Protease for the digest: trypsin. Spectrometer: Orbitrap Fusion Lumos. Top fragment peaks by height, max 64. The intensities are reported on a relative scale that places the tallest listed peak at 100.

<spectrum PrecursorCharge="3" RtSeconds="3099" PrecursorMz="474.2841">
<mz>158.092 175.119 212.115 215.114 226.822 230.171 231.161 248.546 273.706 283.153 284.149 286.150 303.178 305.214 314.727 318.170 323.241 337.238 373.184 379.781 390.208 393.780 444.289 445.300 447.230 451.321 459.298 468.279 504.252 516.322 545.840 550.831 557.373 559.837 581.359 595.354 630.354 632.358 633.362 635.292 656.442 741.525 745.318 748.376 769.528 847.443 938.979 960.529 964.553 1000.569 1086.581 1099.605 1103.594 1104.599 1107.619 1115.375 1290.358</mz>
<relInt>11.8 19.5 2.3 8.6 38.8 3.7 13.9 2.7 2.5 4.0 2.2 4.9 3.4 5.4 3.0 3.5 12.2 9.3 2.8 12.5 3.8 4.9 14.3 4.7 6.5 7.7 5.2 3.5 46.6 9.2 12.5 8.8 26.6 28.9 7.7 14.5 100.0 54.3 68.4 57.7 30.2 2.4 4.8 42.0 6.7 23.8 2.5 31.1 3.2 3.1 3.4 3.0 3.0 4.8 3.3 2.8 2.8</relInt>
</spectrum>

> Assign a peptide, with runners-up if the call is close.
{"(tmtpro)-RLVIMGGSAGR": 0.99}

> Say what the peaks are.
ion	m/z
y(1)-NH3+	158.092
y(1)+	175.119
y(2)-NH3+	215.114
b(1)++	231.161
y(9)+++	283.153
y(3)-NH3+	286.150
y(3)+	303.178
intact tag	305.214
b(3)++	337.238
y(4)-NH3+	373.184
y(4)+	390.208
b(4)++	393.780
y(5)+	447.230
b(5)++	459.298
precursor-H2O+++	468.279
y(6)+	504.252
b(7)++	516.322
b(8)-H2O++	550.831
b(2)-NH3+	557.373
b(8)++	559.837
b(9)++	595.354
y(7)+	635.292
b(3)-NH3+	656.442
y(8)+	748.376
b(4)-NH3+	769.528
y(9)+	847.443
y(10)+	960.529